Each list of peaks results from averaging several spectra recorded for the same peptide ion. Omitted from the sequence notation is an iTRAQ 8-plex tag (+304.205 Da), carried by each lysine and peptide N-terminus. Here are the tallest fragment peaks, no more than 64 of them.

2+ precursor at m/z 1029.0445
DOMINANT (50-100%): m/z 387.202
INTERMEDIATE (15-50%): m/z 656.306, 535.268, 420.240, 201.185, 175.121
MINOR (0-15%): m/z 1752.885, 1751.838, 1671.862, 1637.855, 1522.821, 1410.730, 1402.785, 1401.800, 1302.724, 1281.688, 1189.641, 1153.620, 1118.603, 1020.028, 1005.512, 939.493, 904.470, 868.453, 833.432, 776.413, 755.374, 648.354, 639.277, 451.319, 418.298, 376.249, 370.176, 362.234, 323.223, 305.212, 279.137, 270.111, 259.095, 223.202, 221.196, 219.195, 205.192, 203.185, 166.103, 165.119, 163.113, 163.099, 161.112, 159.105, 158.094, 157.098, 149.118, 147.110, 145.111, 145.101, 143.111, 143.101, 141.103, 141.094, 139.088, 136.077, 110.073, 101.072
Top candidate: N[Deamidated]DLQGATLAIVPGDPDR
Estimated confidence: 99%
Other possibilities: none close
Modifications: deamidation on N1
Monoisotopic mass: 2056.0744 Da
Backbone bonds with an ion: 13 of 16
From protein: Uridine phosphorylase (udp, P12758)
Protein positions: 14-30
Protein's organism: Escherichia coli
Stretches of unproven order: P12-D14, P15-D16
Fragment matches: 387.202 -> y3; 175.121 -> y1; 420.240 -> b1; 535.268 -> b2; 656.306 -> y6; 1189.641 -> b9; 776.413 -> b4; 305.212 -> intact tag; 1637.855 -> y16; 1302.724 -> b10; 1522.821 -> y15; 370.176 -> y3-NH3; 648.354 -> b3; 904.470 -> b6; 1401.800 -> b11; 1281.688 -> y13; 755.374 -> y7; 1005.512 -> b7; 158.094 -> y1-NH3; 1118.603 -> b8; 639.277 -> y6-NH3; 833.432 -> b5; 1402.785 -> b11 M+1; 101.072 -> imm. Q; 939.493 -> y9; 1153.620 -> y11; 1020.028 -> precursor-H2O(2+); 868.453 -> y8; 270.111 -> internal PGD

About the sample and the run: The sample was taken from Escherichia coli. Peptides were fragmented with HCD.